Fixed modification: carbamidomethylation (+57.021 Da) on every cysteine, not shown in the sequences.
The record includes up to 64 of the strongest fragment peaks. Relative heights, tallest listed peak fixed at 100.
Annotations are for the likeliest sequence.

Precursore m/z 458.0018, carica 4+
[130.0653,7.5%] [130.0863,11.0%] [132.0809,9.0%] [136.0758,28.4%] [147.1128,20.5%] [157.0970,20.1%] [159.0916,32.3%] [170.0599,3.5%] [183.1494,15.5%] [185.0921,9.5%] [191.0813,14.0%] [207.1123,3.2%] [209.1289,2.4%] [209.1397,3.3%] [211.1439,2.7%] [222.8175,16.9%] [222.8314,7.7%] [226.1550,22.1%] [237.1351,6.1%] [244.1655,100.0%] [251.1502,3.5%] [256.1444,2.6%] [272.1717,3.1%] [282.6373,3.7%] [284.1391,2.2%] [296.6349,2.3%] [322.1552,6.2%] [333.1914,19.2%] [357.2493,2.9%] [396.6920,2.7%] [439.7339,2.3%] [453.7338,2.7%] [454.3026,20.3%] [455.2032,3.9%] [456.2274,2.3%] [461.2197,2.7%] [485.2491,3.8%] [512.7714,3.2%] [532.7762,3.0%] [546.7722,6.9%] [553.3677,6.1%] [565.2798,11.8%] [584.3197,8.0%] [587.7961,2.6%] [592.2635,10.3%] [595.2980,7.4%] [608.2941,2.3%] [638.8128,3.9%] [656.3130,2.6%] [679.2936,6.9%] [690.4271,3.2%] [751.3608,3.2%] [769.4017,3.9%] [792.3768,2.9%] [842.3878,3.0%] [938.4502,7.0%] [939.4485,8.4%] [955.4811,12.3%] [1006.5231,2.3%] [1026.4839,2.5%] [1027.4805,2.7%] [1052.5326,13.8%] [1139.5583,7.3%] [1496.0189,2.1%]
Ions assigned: [(147.1128, "y(1)"), (244.1655, "y(2)"), (357.2493, "y(3)"), (454.3026, "y(4)"), (553.3677, "y(5)"), (690.4271, "y(6)"), (185.0921, "b(2)"), (679.2936, "b(6)"), (792.3768, "b(7)"), (396.6920, "b(7)^2+"), (1026.4839, "b(9)"), (1139.5583, "b(10)"), (638.8128, "b(11)^2+"), (130.0863, "y(1)-17"), (226.1550, "y(2)-18"), (157.0970, "a(2)"), (183.1494, "PI-28 internal"), (209.1397, "HV-28 internal"), (211.1439, "PI internal"), (237.1351, "HV internal"), (251.1502, "HI internal"), (256.1444, "PW-28 internal"), (284.1391, "PW internal"), (455.2032, "PWGN internal"), (485.2491, "HISF internal"), (592.2635, "PWGNH internal"), (159.0916, "immonium W"), (1027.4805, "b(9) iso1")]
Top hit: SPWGNHISFLHVPIPK
Reliability: very high
Alternatives: none
Modifications: none
Formula: C88H129N23O20
Theoretical neutral mass: 1827.9784 Da
Precursor mass error: -0.2 ppm
Explained intensity: 58%
Backbone bonds with an ion: 10 of 15
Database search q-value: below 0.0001
Precursor neutral mass: 1827.978 Da

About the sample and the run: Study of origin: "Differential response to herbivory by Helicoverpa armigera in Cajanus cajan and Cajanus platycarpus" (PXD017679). The origin of the sample is Cajanus cajan. The sample: material: leaf. Digestion protease: trypsin. Note that the instrument was Q Exactive HF.